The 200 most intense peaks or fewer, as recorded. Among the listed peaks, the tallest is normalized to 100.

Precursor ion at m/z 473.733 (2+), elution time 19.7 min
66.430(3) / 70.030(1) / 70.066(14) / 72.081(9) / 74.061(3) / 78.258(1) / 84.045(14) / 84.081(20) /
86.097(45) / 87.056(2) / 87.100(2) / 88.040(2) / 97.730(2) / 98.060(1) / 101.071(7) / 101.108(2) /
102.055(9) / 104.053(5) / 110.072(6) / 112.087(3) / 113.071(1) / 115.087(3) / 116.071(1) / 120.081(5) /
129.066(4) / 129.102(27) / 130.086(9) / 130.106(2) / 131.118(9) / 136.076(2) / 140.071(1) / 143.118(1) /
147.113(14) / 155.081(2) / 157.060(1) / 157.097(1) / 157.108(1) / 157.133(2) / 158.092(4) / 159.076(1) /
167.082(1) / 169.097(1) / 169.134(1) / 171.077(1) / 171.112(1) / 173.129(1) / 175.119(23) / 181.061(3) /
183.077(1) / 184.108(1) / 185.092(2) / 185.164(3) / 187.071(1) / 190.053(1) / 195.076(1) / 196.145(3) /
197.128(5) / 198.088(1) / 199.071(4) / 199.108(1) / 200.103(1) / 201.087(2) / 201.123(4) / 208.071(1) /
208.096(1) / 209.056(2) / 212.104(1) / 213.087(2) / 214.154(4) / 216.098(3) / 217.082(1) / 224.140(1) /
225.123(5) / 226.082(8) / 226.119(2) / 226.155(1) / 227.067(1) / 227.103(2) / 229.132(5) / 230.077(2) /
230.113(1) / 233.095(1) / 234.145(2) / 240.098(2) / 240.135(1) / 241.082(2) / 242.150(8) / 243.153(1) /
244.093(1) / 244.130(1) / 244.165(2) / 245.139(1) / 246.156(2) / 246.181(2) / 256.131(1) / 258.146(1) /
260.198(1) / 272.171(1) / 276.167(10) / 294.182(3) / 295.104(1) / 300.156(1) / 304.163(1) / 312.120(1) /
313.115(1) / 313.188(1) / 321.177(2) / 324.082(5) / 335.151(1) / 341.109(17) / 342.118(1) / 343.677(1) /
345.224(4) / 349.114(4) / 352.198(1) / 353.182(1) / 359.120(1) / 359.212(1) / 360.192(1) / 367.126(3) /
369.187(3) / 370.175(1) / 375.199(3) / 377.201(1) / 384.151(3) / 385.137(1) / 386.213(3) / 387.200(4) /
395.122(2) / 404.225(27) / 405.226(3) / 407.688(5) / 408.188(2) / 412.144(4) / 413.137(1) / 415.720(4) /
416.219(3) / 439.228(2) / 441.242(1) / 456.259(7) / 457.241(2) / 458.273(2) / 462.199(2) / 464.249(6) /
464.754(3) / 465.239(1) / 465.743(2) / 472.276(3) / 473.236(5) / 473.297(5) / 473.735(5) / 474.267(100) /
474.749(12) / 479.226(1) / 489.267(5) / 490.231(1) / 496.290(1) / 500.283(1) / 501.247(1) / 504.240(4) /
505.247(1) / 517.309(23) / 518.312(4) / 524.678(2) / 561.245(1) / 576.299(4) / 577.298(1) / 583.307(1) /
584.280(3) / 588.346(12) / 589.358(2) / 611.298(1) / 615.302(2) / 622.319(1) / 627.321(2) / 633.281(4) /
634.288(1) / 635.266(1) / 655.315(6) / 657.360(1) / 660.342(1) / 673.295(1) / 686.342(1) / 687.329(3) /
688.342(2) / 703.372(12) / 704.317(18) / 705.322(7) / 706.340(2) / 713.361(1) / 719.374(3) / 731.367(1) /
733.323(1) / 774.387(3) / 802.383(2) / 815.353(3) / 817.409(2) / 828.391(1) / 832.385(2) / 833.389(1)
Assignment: ENDAIQTR
Certainty: high
Mods: none
Formula: C37H63N13O16
Matched intensity: 32%
Backbone bonds with an ion: 7 of 7
Source protein: Rho-associated protein kinase 2 (Rock2, P70336)
Location: 430-437
Organism: Mus musculus
Observed mass: 945.451 Da
Order not shown by the fragments: none
Fragment ions: Imm-L/I at 86.097; y3 at 404.225; y1 at 175.119; y4 at 517.309; b3-H2O at 341.109; Imm-E-H2O at 84.045; y6 at 703.372; y5 at 588.346; y2 at 276.167; a1 at 102.055; b2-H2O at 226.082; Imm-Q at 101.071; precursor(2+) at 473.735; y3-NH3 at 387.200; y1-NH3 at 158.092; y4+i at 518.312; b4-H2O at 412.144; a2 at 216.098; y3-H2O at 386.213; Imm-T at 74.061; y3+i at 405.226; Imm-R-NH3 at 112.087; Imm-D at 88.040; Imm-L/I+i at 87.100; y7 at 817.409; Imm-N at 87.056; b2 at 244.093; y6-NH3 at 686.342; y4-NH3 at 500.283; y1-H2O at 157.108; b2-NH3 at 227.067; b3 at 359.120; y6-NH3(2+) at 343.677; int(DAI) at 300.156; int(AIQ) at 313.188

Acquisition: Sample organism: Mus musculus. Sample details: material: whole brain; genotype: microglia-specific Grb2 knockout (Cx3cr1-Cre Grb2 fl/fl); health: hydrocephalus. The peptides result from digestion with trypsin. How were the spectra acquired? On Q Exactive Plus, using HCD.